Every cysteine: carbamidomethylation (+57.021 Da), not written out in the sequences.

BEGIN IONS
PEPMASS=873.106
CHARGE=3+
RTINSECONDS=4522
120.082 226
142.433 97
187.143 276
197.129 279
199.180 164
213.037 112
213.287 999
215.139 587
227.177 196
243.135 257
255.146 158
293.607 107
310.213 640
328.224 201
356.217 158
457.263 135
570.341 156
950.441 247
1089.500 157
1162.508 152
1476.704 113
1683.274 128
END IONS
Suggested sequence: LTILEVMAEAIDRPDEMSPYAPR - 0.60
Observed mass: 2616.296 Da
Ions assigned: 187.143 = a(2), 197.129 = b(2)-H2O, 199.180 = IL-CO internal, 215.139 = b(2), 227.177 = IL internal, 243.135 = LE internal, 255.146 = y(2)-NH3, 310.213 = b(3)-H2O, 328.224 = b(3), 356.217 = ILE internal, 457.263 = TILE internal, 570.341 = b(5), 950.441 = y(8), 1162.508 = y(10)

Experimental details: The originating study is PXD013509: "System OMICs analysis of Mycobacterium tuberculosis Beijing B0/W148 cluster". Sample origin: Mycobacterium tuberculosis. Conditions of this sample: material: cells; medium: Middlebrook 7H9 with OADC; extract: whole-cell lysate, in-gel trypsin digest. Digestion: trypsin. Instrument for these spectra: Q Exactive.